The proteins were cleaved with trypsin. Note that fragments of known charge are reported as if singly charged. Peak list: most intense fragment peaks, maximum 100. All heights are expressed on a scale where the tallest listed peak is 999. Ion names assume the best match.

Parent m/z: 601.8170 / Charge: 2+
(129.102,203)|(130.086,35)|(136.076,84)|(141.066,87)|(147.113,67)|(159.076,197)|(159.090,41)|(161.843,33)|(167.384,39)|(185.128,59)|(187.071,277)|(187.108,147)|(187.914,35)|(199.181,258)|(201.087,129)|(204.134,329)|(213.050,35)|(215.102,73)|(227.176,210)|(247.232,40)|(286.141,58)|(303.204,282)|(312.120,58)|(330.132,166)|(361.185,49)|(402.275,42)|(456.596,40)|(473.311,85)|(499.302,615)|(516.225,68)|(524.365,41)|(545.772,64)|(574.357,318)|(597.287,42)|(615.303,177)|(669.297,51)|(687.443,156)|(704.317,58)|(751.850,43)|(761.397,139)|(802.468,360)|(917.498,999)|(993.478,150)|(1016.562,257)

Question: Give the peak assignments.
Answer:
  147.113 y1 +K
  204.134 y2 +G
  303.204 y3 +V
  402.275 y4 +V
  473.311 y5 +A
  574.357 y6 +T
  687.443 y7 +L
  802.468 y8 +D
  917.498 y9 +D
  1016.562 y10 +V
  187.071 b2 +AD
  286.141 b3 +V
  129.102 y1-H2O
  130.086 y1-NH3
  187.108 y2-NH3
  159.076 a2
  215.102 DV internal
  330.132 DVD internal

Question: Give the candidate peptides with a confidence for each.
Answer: {"ADVDDLTAVVGK": 0.99}